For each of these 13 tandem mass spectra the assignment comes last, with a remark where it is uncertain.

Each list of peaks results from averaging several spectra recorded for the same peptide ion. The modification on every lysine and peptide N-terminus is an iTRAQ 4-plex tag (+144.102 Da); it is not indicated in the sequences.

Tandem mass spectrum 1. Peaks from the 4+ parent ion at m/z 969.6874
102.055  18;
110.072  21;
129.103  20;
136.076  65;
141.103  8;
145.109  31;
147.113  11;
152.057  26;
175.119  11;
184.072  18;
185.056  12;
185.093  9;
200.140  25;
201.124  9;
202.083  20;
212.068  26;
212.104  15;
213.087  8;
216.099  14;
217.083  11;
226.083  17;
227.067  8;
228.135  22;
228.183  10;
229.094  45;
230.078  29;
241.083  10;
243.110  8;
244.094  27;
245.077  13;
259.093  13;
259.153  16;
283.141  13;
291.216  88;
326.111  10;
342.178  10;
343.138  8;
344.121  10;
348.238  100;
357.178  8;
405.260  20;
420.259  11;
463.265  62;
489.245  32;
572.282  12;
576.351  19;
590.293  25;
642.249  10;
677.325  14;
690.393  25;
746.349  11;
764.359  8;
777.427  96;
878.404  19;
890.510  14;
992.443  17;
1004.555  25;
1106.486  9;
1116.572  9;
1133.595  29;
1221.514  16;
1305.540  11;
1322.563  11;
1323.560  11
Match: NTETSSNNNDTPSNNNDTSSYNNIENISNIDGK
ID confidence: 99%
Chemical formula: C148[13C]6H243N47[15N]2O68; Bond coverage: 19 of 32; Order not shown by the fragments: T2-E3, P12-I24
What each peak is:
y1	291.216
y2	348.238
y3	463.265
y4	576.351
y5	690.393
y6	777.427
y7	890.510
y8	1004.555
y9	1133.595
b1	259.153
b3	489.245
b4	590.293
b5	677.325
b6	764.359
b7	878.404
b8	992.443
b9	1106.486
b10	1221.514
b11	1322.563
y9-NH3	1116.572
b4-H2O	572.282
b6-H2O	746.349
b11-NH3	1305.540
SN-H2O internal	184.072
PS internal	185.093
NI-CO internal	200.140
IS internal	201.124
SN internal	202.083
EN-CO internal	216.099
DT internal	217.083
EN-H2O internal	226.083
NI internal	228.135
NN internal	229.094
ND internal	230.078
EN internal	244.094
NNI internal	342.178
NNN internal	343.138
NND internal	344.121
NIE internal	357.178
PSNNND internal	642.249
E immonium	102.055
Y immonium	136.076
whole tag	145.109
b11 isotope	1323.560

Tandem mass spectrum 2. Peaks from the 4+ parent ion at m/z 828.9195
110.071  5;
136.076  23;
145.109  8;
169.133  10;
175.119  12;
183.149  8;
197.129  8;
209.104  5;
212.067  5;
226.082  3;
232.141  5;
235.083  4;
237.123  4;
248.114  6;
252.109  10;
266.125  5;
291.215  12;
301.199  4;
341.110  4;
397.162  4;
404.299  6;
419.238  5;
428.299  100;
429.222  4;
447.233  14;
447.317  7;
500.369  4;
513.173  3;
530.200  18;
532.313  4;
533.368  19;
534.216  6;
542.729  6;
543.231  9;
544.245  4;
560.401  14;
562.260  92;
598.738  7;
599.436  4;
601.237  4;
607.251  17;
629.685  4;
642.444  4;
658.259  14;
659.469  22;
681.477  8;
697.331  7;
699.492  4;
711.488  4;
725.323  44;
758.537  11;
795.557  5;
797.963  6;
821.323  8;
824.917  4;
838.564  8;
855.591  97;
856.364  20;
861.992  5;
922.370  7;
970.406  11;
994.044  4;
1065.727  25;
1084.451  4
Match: SSQDYMNNELTYGAHNYDPIPVVLKR
ID confidence: 99%
Chemical formula: C141[13C]6H226N38[15N]2O45S; Bond coverage: 17 of 25; From protein: Ornithine aminotransferase (OAT, Q6LFH8); Order not shown by the fragments: S2-Q3, E9-L10, T11-Y12, G13-A14, H15-D18, P19-I20
What each peak is:
y1	175.119
y2	447.317
y3	560.401
y4	659.469
y5	758.537
y6	855.591
y6 2+	428.299
y8	1065.727
y8 2+	533.368
y12 2+	797.963
y12 3+	532.313
y14 2+	861.992
y16 2+	994.044
b1	232.141
b3	447.233
b4	562.260
b5	725.323
b6	856.364
b7	970.406
b8	1084.451
y4-NH3	642.444
y6-NH3	838.564
b3-H2O	429.222
b4-H2O	544.245
a3	419.238
a5	697.331
PV-CO internal	169.133
PV internal	197.129
AH internal	209.104
HN internal	252.109
GAH internal	266.125
HNYD internal	530.200
PVVLK internal	681.477
H immonium	110.071
Y immonium	136.076
whole tag	145.109

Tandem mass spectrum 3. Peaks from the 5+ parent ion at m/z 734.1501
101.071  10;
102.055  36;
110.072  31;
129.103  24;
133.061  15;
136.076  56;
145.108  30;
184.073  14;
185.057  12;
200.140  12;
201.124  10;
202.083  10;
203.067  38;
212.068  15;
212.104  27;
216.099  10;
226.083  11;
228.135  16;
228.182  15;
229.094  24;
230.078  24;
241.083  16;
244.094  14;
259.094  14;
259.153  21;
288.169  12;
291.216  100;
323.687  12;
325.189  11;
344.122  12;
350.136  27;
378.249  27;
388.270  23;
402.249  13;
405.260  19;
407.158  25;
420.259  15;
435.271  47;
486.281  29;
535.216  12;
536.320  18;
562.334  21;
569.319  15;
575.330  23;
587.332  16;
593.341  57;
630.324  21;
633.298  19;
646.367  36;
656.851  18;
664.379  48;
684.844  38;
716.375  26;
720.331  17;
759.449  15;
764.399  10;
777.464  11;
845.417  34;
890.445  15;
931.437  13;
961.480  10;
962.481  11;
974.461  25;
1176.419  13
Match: NINTEEEEQDNEKIDNDDGDGGGLIAGTGSK
ID confidence: 90%
Chemical formula: C140[13C]9H240N41[15N]3O63; Bond coverage: 14 of 30; Order not shown by the fragments: I2-N3, E8-K13, I14-L24
What each peak is:
y1	291.216
y2	378.249
y3	435.271
y4	536.320
y5	593.341
y6	664.379
y7	777.464
b1	259.153
b3	486.281
b4	587.332
b5	716.375
b6	845.417
b7	974.461
b13 2+	931.437
y5-H2O	575.330
y5-H2O 2+	288.169
y6-H2O	646.367
y6-H2O 2+	323.687
y7-H2O	759.449
b4-H2O	569.319
IN-CO internal	200.140
DN-CO internal	202.083
NT internal	216.099
IN internal	228.135
DN internal	230.078
EE-H2O internal	241.083
QD internal	244.094
EE internal	259.094
EK internal	402.249
Q immonium	101.071
E immonium	102.055
whole tag	145.108

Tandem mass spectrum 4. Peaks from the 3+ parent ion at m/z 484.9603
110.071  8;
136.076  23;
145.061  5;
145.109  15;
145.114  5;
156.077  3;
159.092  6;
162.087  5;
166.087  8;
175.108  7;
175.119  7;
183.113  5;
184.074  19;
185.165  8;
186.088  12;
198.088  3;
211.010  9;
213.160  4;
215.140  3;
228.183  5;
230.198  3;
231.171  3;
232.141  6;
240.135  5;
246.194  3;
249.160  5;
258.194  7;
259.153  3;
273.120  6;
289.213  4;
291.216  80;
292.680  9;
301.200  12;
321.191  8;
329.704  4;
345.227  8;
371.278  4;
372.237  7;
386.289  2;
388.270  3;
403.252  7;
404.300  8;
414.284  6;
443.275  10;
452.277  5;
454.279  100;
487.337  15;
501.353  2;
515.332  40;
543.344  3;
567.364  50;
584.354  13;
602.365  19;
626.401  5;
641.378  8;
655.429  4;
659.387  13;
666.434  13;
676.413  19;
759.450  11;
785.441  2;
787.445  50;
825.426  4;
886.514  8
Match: SLGLSGQVLYK
ID confidence: 99%
Chemical formula: C61[13C]6H113N15[15N]2O18; Bond coverage: 9 of 10; From protein: Aspartyl aminopeptidase (M18AAP, Q8I2J3); Order not shown by the fragments: G3-L4
What each peak is:
y1	291.216
y2	454.279
y3	567.364
y4	666.434
b1	232.141
b2	345.227
b4	515.332
b5	602.365
b6	659.387
b7	787.445
b8	886.514
b5-H2O	584.354
b6-H2O	641.378
a4	487.337
a7	759.450
SG internal	145.061
VL-CO internal	185.165
GQ internal	186.088
VL internal	213.160
SGQ internal	273.120
Y immonium	136.076
whole tag	145.109

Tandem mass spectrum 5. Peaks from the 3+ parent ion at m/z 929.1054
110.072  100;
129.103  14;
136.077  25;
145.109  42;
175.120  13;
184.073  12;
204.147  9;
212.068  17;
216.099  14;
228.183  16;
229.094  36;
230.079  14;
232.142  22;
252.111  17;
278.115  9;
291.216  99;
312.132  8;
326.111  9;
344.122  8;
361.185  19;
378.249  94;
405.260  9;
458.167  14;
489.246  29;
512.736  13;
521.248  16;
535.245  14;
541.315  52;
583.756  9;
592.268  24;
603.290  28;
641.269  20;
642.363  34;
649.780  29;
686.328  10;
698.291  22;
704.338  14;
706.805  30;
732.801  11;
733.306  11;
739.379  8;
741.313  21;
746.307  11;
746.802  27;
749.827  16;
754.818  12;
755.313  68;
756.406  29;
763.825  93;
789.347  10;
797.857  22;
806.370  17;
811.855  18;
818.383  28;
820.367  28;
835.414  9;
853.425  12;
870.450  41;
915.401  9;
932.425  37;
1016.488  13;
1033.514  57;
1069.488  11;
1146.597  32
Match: SEQNTNNHNDNNIIYNNTYSK
ID confidence: 99%
Chemical formula: C110[13C]6H177N35[15N]2O43; Bond coverage: 20 of 20; From protein: Uncharacterized protein PF3D7_0210200 (PF3D7_0210200, O96185); Order not shown by the fragments: none
What each peak is:
y1	291.216
y2	378.249
y3	541.315
y4	642.363
y5	756.406
y6	870.450
y7	1033.514
y8	1146.597
b1	232.142
b2	361.185
b3	489.246
b4	603.290
b5	704.338
b6	818.383
b7	932.425
b8	1069.488
b8 2+	535.245
b9 2+	592.268
b10 2+	649.780
b11 2+	706.805
b12 2+	763.825
b13 2+	820.367
y5-NH3	739.379
y6-NH3	853.425
y7-NH3	1016.488
b5-H2O	686.328
b7-NH3	915.401
b9-NH3 2+	583.756
b10-NH3 2+	641.269
b11-NH3 2+	698.291
b12-H2O 2+	754.818
b12-NH3 2+	755.313
b13-NH3 2+	811.855
a1	204.147
NT internal	216.099
NN internal	229.094
ND internal	230.079
NH internal	252.111
YN internal	278.115
NDN internal	344.122
NDNN internal	458.167
H immonium	110.072
Y immonium	136.077
whole tag	145.109

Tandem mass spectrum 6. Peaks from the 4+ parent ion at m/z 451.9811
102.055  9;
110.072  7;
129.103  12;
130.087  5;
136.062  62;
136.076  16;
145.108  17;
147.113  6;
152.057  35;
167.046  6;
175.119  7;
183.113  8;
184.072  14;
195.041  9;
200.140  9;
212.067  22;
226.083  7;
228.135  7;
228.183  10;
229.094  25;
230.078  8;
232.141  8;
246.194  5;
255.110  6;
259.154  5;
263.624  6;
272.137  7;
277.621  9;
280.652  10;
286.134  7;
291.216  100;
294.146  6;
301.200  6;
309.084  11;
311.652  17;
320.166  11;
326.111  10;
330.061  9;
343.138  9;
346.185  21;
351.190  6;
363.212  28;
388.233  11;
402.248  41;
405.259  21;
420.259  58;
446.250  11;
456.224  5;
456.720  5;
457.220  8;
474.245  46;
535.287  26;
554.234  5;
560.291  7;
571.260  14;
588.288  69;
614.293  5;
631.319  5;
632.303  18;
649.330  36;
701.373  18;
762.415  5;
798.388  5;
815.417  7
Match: SNQNINNNINDEK
ID confidence: 99%
Chemical formula: C67[13C]6H121N23[15N]2O28; Bond coverage: 11 of 12; Order not shown by the fragments: none
What each peak is:
y1	291.216
y2	420.259
y3	535.287
y4	649.330
y5	762.415
b1	232.141
b2	346.185
b3	474.245
b4	588.288
b5	701.373
b6	815.417
y2-H2O	402.248
y4-H2O	631.319
y4-NH3	632.303
b3-NH3	457.220
b4-NH3	571.260
b6-NH3	798.388
a3	446.250
a4	560.291
NI-CO internal	200.140
NI internal	228.135
NN internal	229.094
ND internal	230.078
NNN internal	343.138
NINN internal	456.224
E immonium	102.055
whole tag	145.108

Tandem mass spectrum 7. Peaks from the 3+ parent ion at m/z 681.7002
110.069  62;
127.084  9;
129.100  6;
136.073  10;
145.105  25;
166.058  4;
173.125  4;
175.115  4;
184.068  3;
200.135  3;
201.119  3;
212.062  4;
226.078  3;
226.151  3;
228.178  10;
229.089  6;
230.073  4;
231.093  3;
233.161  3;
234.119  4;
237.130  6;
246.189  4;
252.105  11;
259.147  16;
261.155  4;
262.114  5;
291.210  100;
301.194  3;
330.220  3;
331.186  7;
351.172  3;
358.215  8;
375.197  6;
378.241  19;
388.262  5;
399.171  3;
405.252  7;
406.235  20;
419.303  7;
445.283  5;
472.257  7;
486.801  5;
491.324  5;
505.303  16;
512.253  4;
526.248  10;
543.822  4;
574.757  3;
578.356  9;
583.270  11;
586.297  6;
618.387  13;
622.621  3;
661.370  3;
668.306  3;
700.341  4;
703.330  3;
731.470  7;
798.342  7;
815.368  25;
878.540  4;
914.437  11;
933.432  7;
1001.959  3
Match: NVNNNDVHNFLLVDK
ID confidence: 99%
Chemical formula: C84[13C]6H143N25[15N]2O27; Bond coverage: 14 of 14; Order not shown by the fragments: none
What each peak is:
y1	291.210
y2	406.235
y3	505.303
y4	618.387
y5	731.470
y6	878.540
b1	259.147
b2	358.215
b3	472.257
b4	586.297
b5	700.341
b6	815.368
b7	914.437
b8 2+	526.248
b9 2+	583.270
b6-NH3	798.342
b9-NH3 2+	574.757
a2	330.220
NN internal	229.089
ND internal	230.073
FL-CO internal	233.161
NF-CO internal	234.119
VH internal	237.130
HN internal	252.105
FL internal	261.155
NF internal	262.114
VHN internal	351.172
NFL internal	375.197
HNF internal	399.171
HNFL internal	512.253
H immonium	110.069
whole tag	145.105

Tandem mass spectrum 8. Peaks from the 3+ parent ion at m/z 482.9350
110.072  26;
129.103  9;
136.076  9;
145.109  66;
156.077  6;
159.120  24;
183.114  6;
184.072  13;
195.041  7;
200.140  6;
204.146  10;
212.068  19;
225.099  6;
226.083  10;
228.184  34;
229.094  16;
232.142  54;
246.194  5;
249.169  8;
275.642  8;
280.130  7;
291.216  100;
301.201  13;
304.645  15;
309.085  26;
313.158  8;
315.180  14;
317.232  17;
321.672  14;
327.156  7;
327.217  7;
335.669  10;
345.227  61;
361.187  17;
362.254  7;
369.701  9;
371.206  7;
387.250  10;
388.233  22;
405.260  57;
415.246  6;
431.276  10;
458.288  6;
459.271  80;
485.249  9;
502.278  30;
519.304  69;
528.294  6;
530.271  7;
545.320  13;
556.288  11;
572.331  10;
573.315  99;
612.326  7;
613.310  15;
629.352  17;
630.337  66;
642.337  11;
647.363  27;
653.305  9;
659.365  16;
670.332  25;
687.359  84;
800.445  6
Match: SINNNIQNNK
ID confidence: 99%
Chemical formula: C54[13C]6H103N19[15N]2O20; Bond coverage: 9 of 9; Order not shown by the fragments: none
What each peak is:
y1	291.216
y2	405.260
y3	519.304
y4	647.363
b1	232.142
b2	345.227
b3	459.271
b4	573.315
b5	687.359
b6	800.445
y2-H2O	387.250
y2-NH3	388.233
y3-NH3	502.278
y4-H2O	629.352
y4-NH3	630.337
b2-H2O	327.217
b4-NH3	556.288
b5-NH3	670.332
a1	204.146
a2	317.232
a3	431.276
a4	545.320
a5	659.365
NN internal	229.094
whole tag	145.109

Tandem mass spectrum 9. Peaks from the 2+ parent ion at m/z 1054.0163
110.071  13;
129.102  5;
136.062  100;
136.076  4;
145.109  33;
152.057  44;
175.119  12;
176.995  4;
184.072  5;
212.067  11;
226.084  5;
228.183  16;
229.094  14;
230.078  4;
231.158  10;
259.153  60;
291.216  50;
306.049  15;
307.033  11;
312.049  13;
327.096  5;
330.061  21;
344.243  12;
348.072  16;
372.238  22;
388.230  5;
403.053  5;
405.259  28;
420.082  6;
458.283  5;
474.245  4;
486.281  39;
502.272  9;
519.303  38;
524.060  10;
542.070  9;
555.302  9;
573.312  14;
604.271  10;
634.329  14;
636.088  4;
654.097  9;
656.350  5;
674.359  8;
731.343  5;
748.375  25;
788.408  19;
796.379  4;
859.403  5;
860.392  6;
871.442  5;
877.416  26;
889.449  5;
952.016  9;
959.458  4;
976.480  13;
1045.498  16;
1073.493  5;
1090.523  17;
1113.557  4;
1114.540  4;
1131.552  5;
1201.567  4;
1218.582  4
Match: NINSTNTQNVENDNNK
ID confidence: 99%
Chemical formula: C78[13C]6H139N27[15N]2O34; Bond coverage: 15 of 15; From protein: MATH and LRR domain-containing protein PFE0570w (PFE0570w, Q8I3Z1); Order not shown by the fragments: none
What each peak is:
y1	291.216
y2	405.259
y3	519.303
y4	634.329
y5	748.375
y6	877.416
y7	976.480
y8	1090.523
y9	1218.582
b1	259.153
b2	372.238
b3	486.281
b4	573.312
b5	674.359
b6	788.408
b7	889.449
b9	1131.552
y2-NH3	388.230
y3-NH3	502.272
y5-NH3	731.343
y6-H2O	859.403
y6-NH3	860.392
y7-NH3	959.458
y8-NH3	1073.493
y9-NH3	1201.567
b4-H2O	555.302
b5-H2O	656.350
b7-H2O	871.442
a1	231.158
a2	344.243
a3	458.283
precursor-NH3 2+	1045.498
NN internal	229.094
ND internal	230.078
whole tag	145.109

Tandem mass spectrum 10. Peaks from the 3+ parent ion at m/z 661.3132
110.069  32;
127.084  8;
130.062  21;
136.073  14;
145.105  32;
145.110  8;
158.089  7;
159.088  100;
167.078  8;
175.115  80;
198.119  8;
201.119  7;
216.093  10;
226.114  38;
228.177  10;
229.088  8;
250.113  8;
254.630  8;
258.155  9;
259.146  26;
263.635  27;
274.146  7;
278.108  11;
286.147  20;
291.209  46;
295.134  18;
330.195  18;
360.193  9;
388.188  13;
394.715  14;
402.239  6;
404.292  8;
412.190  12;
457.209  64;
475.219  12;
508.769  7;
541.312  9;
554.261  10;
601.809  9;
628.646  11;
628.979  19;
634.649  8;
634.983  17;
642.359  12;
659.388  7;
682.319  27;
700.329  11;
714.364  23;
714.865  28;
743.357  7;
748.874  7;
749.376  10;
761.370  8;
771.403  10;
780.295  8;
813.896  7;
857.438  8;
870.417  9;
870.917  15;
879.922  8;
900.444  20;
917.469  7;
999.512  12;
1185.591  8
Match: NES(+79.97)PQWVEETNIRR
ID confidence: 99%
Chemical formula: C78[13C]3H129N25[15N]O30P; Bond coverage: 9 of 13; Order not shown by the fragments: P4-Q5, T10-R13
What each peak is:
y1	175.115
y5	659.388
y5 2+	330.195
y6 2+	394.715
y7	917.469
y8 2+	508.769
y9 2+	601.809
y11 2+	714.364
b1	259.146
b2	388.188
b5	780.295
y1-NH3	158.089
y4-NH3	541.312
y5-NH3	642.359
y6-NH3	771.403
y7-NH3	900.444
y8-NH3	999.512
y9-NH3	1185.591
y12-H3PO4 2+	748.874
b3-H3PO4	457.209
b4-H3PO4	554.261
b5-H3PO4	682.319
a2	360.193
precursor-H3PO4 3+	628.646
PQW internal	412.190
W immonium	159.088
whole tag	145.105
precursor-H3PO4 3+ isotope	628.979
y11 2+ isotope	714.865
y12-H3PO4 2+ isotope	749.376

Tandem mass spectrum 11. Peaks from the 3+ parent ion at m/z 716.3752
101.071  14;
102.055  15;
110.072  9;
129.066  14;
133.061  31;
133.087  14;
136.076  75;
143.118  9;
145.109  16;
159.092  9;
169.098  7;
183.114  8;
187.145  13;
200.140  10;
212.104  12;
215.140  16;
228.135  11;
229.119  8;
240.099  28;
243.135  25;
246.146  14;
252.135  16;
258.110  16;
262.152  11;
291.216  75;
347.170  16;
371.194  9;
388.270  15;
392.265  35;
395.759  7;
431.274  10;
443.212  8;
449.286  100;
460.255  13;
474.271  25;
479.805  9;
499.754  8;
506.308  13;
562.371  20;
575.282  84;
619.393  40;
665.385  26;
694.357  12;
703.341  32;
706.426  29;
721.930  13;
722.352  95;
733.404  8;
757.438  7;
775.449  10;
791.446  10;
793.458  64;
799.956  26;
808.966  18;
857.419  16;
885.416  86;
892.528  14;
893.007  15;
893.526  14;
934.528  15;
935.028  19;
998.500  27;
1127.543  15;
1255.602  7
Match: SDLDFYLEQVSSGIGTK
ID confidence: 99%
Chemical formula: C90[13C]6H151N21[15N]2O32; Bond coverage: 15 of 16; From protein: Multidrug resistance protein 1 (PF3D7_0523000, Q7K6A5); Order not shown by the fragments: S1-D2
What each peak is:
y1	291.216
y2	392.265
y3	449.286
y4	562.371
y5	619.393
y6	706.426
y7	793.458
y8	892.528
b2	347.170
b3	460.255
b4	575.282
b5	722.352
b6	885.416
b7	998.500
b8	1127.543
b9	1255.602
y3-H2O	431.274
y7-H2O	775.449
a5	694.357
a6	857.419
QV-CO internal	200.140
LE-CO internal	215.140
QV internal	228.135
DL internal	229.119
EQ-H2O internal	240.099
LE internal	243.135
EQ internal	258.110
LEQ internal	371.194
Q immonium	101.071
E immonium	102.055
Y immonium	136.076
whole tag	145.109
y8 isotope	893.526

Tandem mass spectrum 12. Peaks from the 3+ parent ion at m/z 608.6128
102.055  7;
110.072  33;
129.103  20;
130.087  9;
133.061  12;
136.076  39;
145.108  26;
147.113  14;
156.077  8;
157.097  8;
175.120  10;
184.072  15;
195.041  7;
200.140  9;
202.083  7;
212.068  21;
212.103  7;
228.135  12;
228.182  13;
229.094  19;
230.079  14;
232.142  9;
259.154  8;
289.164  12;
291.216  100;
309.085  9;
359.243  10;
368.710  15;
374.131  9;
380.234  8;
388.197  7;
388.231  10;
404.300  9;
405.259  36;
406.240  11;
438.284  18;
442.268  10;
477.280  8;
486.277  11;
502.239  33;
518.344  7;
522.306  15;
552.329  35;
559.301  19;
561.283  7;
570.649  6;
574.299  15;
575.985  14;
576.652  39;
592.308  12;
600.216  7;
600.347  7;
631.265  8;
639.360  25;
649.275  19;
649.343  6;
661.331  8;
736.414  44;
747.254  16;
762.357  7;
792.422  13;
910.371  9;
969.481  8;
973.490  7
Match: SS(+79.97)SNM(+15.99)INNPSNFK
ID confidence: 55%
Other candidates: SSS(+79.97)NM(+15.99)INNPSNFK (45%)
What each peak is (top candidate):
y1	291.216
y2	438.284
y3	552.329
y4	639.360
y5	736.414
y5 2+	368.710
b1	232.142
b4	600.216
b5	747.254
b3-H3PO4	388.197
b4-H3PO4	502.239
b5-H3PO4	649.275
b6-H3PO4	762.357
b7-CH4SO	910.371
whole tag	145.108

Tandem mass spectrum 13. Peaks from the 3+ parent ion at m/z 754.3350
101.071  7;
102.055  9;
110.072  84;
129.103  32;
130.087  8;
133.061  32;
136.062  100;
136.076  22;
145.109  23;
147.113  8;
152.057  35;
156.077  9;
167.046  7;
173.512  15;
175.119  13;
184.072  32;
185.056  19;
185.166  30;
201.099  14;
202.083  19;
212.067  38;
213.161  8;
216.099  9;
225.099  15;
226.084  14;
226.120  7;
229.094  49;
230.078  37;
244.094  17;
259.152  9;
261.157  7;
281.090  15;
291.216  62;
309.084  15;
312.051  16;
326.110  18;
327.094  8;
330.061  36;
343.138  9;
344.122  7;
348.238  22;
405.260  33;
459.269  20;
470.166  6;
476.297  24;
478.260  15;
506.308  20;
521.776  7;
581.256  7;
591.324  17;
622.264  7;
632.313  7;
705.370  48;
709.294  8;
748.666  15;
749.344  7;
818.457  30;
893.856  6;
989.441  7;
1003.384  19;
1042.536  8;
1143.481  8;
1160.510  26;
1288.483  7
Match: NNDNNGDDSESHLNDQGK
ID confidence: 99%
Chemical formula: C82[13C]6H137N29[15N]2O39; Bond coverage: 10 of 17; Order not shown by the fragments: N2-D8, S9-E10
What each peak is:
y1	291.216
y2	348.238
y3	476.297
y4	591.324
y5	705.370
y6	818.457
y7 2+	478.260
y8	1042.536
y8 2+	521.776
b1	259.152
b8	1003.384
y3-NH3	459.269
b11-H2O	1288.483
precursor-NH3 3+	748.666
NDN internal	344.122
Q immonium	101.071
E immonium	102.055
H immonium	110.072
whole tag	145.109

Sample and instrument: Taxon: Plasmodium falciparum. Fragmentation | HCD.